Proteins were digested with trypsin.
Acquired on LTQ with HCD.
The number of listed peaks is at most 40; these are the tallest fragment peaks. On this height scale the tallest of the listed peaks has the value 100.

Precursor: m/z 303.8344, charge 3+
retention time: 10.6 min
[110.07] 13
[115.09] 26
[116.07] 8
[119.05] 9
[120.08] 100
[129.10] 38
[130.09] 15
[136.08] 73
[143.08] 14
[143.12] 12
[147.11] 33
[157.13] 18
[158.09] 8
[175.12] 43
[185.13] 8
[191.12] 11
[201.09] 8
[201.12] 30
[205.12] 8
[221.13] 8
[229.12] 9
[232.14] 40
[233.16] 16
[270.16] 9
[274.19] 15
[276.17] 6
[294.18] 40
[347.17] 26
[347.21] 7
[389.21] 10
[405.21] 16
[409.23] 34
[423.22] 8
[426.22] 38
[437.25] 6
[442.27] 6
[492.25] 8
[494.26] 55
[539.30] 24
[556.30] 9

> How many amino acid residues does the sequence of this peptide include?
The peptide has 9 residues.

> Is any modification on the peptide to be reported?
No.

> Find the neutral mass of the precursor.
A neutral mass of 908.481 Da follows from (m/z − 1.00728) × 3.

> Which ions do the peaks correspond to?
H immonium 110.07
a2 115.09
b2 143.08
y1-17 158.09
y1 175.12
y2 232.14
y5^2 270.16
y4 426.22
y5 539.30

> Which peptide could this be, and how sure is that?
AADLLGHGR
Reliability: 0.98

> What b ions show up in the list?
b2.

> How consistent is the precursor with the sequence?
The theoretical value, m/z 303.8349, yields a relative error of -1.6 ppm.

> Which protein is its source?
Caffeoylshikimate esterase (CSE, Q9C942), residues 97 to 105; the same sequence is also encoded elsewhere (other genes: 2).